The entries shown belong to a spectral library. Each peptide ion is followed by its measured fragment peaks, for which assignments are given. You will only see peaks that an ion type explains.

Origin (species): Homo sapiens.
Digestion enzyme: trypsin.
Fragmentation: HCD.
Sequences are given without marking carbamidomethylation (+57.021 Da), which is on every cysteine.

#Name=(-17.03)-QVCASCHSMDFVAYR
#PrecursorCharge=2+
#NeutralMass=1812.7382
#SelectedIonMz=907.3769
#m/z|int|Ion
101.071|0.263|imm(Q)
110.071|0.885|imm(H)
112.087|0.080|imm(R-17)
120.081|0.637|imm(F)
133.043|0.627|imm(C(cam))
136.076|0.693|imm(Y)
143.117|0.156|internal VA-28
158.092|0.080|y1-17
171.112|0.151|internal VA
175.119|1.000|y1
183.112|0.183|a2
225.098|0.194|internal HS
232.075|0.058|internal CA
298.096|0.080|internal CH
301.095|0.071|internal CAS-18
319.105|0.161|internal CAS
321.155|0.200|y2-17
334.174|0.062|internal VAY
338.182|0.167|y2
371.137|0.987|b3
392.188|0.088|y3-17
409.218|0.358|y3
442.173|0.338|b4
508.283|0.091|y4
529.209|0.143|b5
554.253|0.185|y9-18(2+)
563.260|0.078|y9(2+)
655.354|0.741|y5
770.374|0.245|y6
798.297|0.087|a7
826.286|0.085|b7
901.422|0.414|y7
913.322|0.056|b8
988.451|0.822|y8
1125.509|0.521|y9
1159.388|0.086|b10
1285.550|0.089|y10
END
How sure: 99%

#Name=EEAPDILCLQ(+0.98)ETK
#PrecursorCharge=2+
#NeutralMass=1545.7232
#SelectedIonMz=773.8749
#m/z|int|Ion
102.056|0.084|a1
129.103|0.181|y1-18
130.087|0.096|y1-17
133.044|0.100|imm(C(cam))
141.103|0.084|internal AP-28
147.114|0.162|y1
169.098|0.075|internal AP
185.093|0.129|internal PD-28
199.182|0.044|internal IL-28
201.089|0.035|internal EA
213.088|1.000|internal PD
227.177|0.041|internal IL
231.099|0.288|a2
241.084|0.397|b2-18
246.129|0.097|internal LC-28
248.162|0.186|y2
259.094|0.534|b2
274.124|0.269|internal LC
284.126|0.335|internal APD
312.121|0.208|b3-18
326.173|0.401|internal PDI
330.131|0.095|b3
359.195|0.094|y3-18
377.206|0.103|y3
397.212|0.059|internal APDI
403.167|0.040|internal CLQ(+0.98)
439.258|0.102|internal PDIL
488.240|0.067|y4-18
524.201|0.188|b5-18
532.211|0.035|internal CLQ(+0.98)E
600.799|0.036|y10-17(2+)
609.311|0.567|y10(2+)
637.290|0.063|b6-18
644.832|0.099|y11(2+)
655.295|0.047|b6
779.365|0.562|y6
892.450|0.649|y7
1005.535|0.223|y8
1120.563|0.194|y9
1217.617|0.447|y10
1288.650|0.055|y11
END
How sure: 99%

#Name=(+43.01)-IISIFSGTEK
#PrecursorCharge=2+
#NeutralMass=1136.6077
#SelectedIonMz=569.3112
#m/z|int|Ion
84.082|0.030|imm(K-17)
86.097|0.982|imm(L/I)
120.081|0.106|imm(F)
129.102|1.000|a1
147.112|0.051|y1
157.097|0.782|b1
173.129|0.037|internal IS-28
201.124|0.045|internal IS
235.108|0.027|internal FS
258.145|0.041|y2-18
270.180|0.155|b2
339.203|0.216|b3-18
357.210|0.025|b3
377.205|0.083|y3
434.223|0.095|y4
452.283|0.034|b4-18
503.246|0.028|y5-18
521.257|0.199|y5
650.309|0.029|y6-18
668.324|0.369|y6
781.400|0.113|y7
850.424|0.030|y8-18
868.442|0.268|y8
981.510|0.032|y9
END
How sure: 99%

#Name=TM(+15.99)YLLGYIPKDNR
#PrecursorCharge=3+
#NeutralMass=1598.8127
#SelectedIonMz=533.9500
#m/z|int|Ion
136.076|1.000|imm(Y)
158.092|0.030|y1-17
175.119|0.296|y1
185.092|0.104|b2-64
249.090|0.171|b2
272.135|0.102|y2-17
284.194|0.031|internal LLG
289.161|0.663|y2
315.169|0.150|y5(2+)
334.175|0.166|internal LGY
341.182|0.041|internal PKD
404.188|0.069|y3
412.154|0.090|b3
447.259|0.033|internal YLLG
481.753|0.032|y8(2+)
532.286|0.104|y4
538.303|0.036|y9(2+)
612.303|0.072|y5-17
629.335|0.830|y5
741.368|0.075|y12-17(2+)
742.414|0.131|y6
905.474|0.030|y7
962.505|0.186|y8
1075.586|0.142|y9
END
How sure: 90%

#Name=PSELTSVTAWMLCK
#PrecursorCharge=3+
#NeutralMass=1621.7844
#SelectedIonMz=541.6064
#m/z|int|Ion
102.056|0.052|imm(E)
104.054|0.059|imm(M)
129.103|0.193|y1-18
130.087|0.102|y1-17
133.044|0.180|imm(C(cam))
145.098|0.183|internal TA-28
147.114|0.396|y1
157.099|0.059|a2
159.093|0.884|imm(W)
173.093|0.155|internal TA
185.093|0.097|b2
215.140|0.055|internal LT
217.083|0.091|internal SE
258.125|0.170|internal AW
274.121|0.059|internal LC
296.126|0.235|b3-18
307.145|1.000|y2
314.136|0.284|b3
318.128|0.176|internal WM
359.173|0.086|internal TAW
360.664|0.193|y5-17(2+)
389.164|0.071|internal AWM
405.161|0.078|internal MLC
420.229|0.445|y3
427.221|0.259|b4
510.258|0.095|b5-18
528.268|0.237|b5
551.273|0.495|y4
597.290|0.359|b6-18
615.299|0.227|b6
696.360|0.082|b7-18
737.349|0.555|y5
808.386|0.215|y6
909.431|0.280|y7
END
How sure: 99%